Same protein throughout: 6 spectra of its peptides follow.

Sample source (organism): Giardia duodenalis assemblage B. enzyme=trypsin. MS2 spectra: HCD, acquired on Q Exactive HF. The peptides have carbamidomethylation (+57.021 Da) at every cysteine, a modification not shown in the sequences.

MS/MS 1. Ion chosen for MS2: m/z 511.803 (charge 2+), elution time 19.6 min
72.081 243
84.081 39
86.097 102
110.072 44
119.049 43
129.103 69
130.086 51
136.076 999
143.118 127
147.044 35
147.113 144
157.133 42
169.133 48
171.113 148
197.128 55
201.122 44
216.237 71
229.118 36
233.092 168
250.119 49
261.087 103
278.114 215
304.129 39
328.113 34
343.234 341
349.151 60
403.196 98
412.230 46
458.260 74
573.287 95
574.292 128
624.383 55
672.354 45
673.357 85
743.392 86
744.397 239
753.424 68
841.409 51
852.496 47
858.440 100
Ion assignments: y1 +K = 147.113; y3 +HQ = 412.230; y5 +VL = 624.383; y6 +E = 753.424; y7 +V = 852.496; b2 +VA = 171.113; y1-18 = 129.103; y1-17 = 130.086; a2 = 143.118; immonium V = 72.081; immonium K-17 = 84.081; immonium L/I = 86.097; immonium H = 110.072
Proposed sequence: VAVEVLHQK (high)
Apparently also in the isolation window: YNAVDDPVK (2+, m/z 510.75): b2 = 278.114; y3 = 343.234; b3 = 349.151; y4 = 458.260; y5 = 573.287; y6 = 672.354; y7 = 743.392

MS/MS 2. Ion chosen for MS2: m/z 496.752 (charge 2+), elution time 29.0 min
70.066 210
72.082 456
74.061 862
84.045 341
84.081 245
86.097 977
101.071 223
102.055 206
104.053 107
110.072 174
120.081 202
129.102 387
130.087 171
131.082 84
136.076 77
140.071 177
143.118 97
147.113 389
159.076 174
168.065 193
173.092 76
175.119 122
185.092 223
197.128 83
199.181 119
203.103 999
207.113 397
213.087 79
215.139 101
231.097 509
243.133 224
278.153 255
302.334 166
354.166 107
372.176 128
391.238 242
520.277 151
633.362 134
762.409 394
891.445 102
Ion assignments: y1 +K = 147.113; y2 +M = 278.153; y3 +L = 391.238; y4 +E = 520.277; y5 +L = 633.362; y6 +E = 762.409; y7 +E = 891.445; b2 +TE = 231.097; y1-18 = 129.102; y1-17 = 130.087; b2-18 = 213.087; a1 = 74.061; a2 = 203.103; int EL-28 = 215.139; int EL = 243.133; int EEL-18 = 354.166; int EEL = 372.176; immonium E-18 = 84.045; immonium K-17 = 84.081; immonium L/I = 86.097; immonium E = 102.055; immonium M = 104.053
Proposed sequence: TEELELMK (high)

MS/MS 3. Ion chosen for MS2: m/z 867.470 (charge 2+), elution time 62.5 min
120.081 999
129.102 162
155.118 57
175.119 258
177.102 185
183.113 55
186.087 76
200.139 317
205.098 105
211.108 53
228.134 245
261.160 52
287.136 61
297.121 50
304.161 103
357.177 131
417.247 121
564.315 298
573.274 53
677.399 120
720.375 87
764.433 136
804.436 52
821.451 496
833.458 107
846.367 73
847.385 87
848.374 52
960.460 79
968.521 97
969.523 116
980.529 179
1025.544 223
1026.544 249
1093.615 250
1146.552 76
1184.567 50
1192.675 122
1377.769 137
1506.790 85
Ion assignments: y6 = 720.375; y7 +L = 833.458; y8 +F = 980.529; y9 +L = 1093.615; y10 +V = 1192.675; y12 +GQ = 1377.769; y13 +E = 1506.790; b2 +NL = 228.134; b3 +E = 357.177; y1-18 = 129.102; b2-17 = 211.108; a2 = 200.139; int GQ = 186.087; int LF = 261.160; immonium F = 120.081
Proposed sequence: NLEGQVLFLTEELTK (high)
Apparently also in the isolation window: KLADNCSGLQGFLIFHSFGGGTGAGFGSLFLER (4+, m/z 865.93): y1 = 175.119; y2 = 304.161; y3 = 417.247; y4 = 564.315; y5 = 677.399; y6 = 764.433; y7 = 821.451; y8 = 968.521; y9 = 1025.544

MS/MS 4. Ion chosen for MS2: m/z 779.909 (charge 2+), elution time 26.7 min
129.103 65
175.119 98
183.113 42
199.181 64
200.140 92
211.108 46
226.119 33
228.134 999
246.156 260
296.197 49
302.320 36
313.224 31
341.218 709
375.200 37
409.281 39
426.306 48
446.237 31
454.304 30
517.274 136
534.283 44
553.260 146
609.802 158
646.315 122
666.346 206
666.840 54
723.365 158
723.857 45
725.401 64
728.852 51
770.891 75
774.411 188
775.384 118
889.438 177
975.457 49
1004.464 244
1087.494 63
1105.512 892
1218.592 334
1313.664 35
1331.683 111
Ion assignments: y1 +R = 175.119; y2 +A = 246.156; y3 +E = 375.200; y4 +A = 446.237; y5 +A = 517.274; y6 +E = 646.315; y7 +K = 774.411; y8 +D = 889.438; y9 +D = 1004.464; y10 +T = 1105.512; y10^2 = 553.260; y11 +I = 1218.592; y11^2 = 609.802; y12 +L = 1331.683; y12^2 = 666.346; y13^2 +N = 723.365; b2 +IN = 228.134; b3 +L = 341.218; b4 +I = 454.304; b12 = 1313.664; y10-18 = 1087.494; b2-17 = 211.108; a2 = 200.140; a3 = 313.224; a4 = 426.306
Proposed sequence: INLITDDKEAAEAR (high)

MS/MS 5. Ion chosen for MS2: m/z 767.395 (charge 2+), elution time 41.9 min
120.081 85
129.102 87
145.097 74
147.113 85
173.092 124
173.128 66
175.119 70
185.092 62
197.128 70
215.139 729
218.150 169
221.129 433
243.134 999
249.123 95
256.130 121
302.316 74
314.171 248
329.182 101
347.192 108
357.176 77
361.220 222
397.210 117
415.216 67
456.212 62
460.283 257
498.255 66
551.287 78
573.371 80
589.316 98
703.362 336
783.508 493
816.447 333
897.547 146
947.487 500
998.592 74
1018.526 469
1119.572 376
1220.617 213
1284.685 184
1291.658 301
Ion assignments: y1 +K = 147.113; y2 +A = 218.150; y3 +E = 347.192; y4 +L = 460.283; y5 +E = 589.316; y6 +N = 703.362; y7 +I = 816.447; y8 +M = 947.487; y9 +A = 1018.526; y10 +T = 1119.572; y11 +T = 1220.617; y12 +A = 1291.658; b2 +LE = 243.134; b3 +A = 314.171; b4 +T = 415.216; y1-18 = 129.102; y3-18 = 329.182; y10-18^2 = 551.287; b4-18 = 397.210; b5-18 = 498.255; a2 = 215.139; int AT-28 = 145.097; int AT = 173.092; int INE = 357.176
Proposed sequence: LEATTAMINELEAK (high)

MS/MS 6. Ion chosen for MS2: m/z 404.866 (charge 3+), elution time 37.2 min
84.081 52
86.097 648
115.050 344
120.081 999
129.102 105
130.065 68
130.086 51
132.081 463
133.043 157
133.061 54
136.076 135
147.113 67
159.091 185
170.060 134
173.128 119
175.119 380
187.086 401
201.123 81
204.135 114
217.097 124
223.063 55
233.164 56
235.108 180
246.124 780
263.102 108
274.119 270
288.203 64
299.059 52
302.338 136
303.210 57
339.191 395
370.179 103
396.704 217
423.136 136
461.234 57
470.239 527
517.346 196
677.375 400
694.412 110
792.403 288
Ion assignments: y1 +R = 175.119; y2 +K = 303.210; y4 +IT = 517.346; y5 +C = 677.375; y5^2 = 339.191; y6 +D = 792.403; y6^2 = 396.704; y7^2 +F = 470.239; b2 +SW = 274.119; y7-18^2 = 461.234; a2 = 246.124; int FD-28 = 235.108; int FD = 263.102; int FDC = 423.136; immonium K-17 = 84.081; immonium L/I = 86.097; immonium F = 120.081; immonium C(cam) = 133.043; immonium W = 159.091
Proposed sequence: SWFDCITKR (high)

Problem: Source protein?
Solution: Protein 21.1 (QR46_0672, A0A132NZ59).

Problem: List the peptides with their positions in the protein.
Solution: SWFDCITKR (21-29), VAVEVLHQK (366-374), TEELELMK (405-412), LEATTAMINELEAK (464-477), INLITDDKEAAEAR (534-547), NLEGQVLFLTEELTK (564-578).

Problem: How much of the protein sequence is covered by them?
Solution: Of 937 residues, they cover 69 (7%).